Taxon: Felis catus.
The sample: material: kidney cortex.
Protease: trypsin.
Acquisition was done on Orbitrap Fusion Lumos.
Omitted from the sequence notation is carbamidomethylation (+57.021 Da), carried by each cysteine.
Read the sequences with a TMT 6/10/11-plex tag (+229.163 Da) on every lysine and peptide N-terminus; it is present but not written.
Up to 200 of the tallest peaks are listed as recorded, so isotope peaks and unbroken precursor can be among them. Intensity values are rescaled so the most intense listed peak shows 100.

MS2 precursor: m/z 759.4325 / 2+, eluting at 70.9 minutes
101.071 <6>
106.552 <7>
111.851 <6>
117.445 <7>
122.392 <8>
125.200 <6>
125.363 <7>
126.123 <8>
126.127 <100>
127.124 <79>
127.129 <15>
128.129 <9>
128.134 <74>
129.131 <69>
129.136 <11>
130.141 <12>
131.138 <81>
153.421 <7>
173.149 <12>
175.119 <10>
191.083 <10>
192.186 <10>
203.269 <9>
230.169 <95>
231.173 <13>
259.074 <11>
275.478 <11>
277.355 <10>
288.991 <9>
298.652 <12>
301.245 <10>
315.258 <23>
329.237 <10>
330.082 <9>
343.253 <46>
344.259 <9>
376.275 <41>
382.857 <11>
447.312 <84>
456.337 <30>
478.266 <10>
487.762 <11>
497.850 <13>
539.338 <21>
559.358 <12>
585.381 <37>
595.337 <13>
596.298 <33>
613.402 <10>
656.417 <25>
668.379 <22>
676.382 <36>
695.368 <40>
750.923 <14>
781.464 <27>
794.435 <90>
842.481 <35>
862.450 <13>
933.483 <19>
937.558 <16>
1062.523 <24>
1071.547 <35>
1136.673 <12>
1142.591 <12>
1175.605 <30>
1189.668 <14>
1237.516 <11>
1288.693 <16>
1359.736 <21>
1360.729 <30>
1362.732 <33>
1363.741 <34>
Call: LLEAADNDAK - very strong, 99%
Modifications: only the fixed ones
Formula: C60[13C]8H114N14[15N]2O22
Theoretical neutral mass: 1516.8503 Da
Mass error: +0.1 ppm
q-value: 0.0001
Protein: Tetraspanin (TSPAN8, A0ABI7WRJ1)
Location: 127-136
Taxon: Felis catus
Residues whose order the peaks leave open: A5-D6, N7-D8
Assignments: 126.13 tag reporter; 230.17 cleaved tag; 447.31 y(2); 131.14 tag reporter; 127.12 tag reporter; 128.13 tag reporter; 129.13 tag reporter; 343.25 b(1); 376.28 y(1); 585.38 b(3); 676.38 y(4); 842.48 b(6); 1071.55 b(8); 456.34 b(2); 1175.61 y(9); 656.42 b(4); 1062.52 y(8); 315.26 a(1); 933.48 y(7); 127.13 tag reporter; 750.92 parent-NH3++; 862.45 y(6); 231.17 cleaved tag M+1; 130.14 tag reporter; 1142.59 b(9); 129.14 tag reporter; 344.26 b(1) M+1; 128.13 tag reporter; 126.12 tag reporter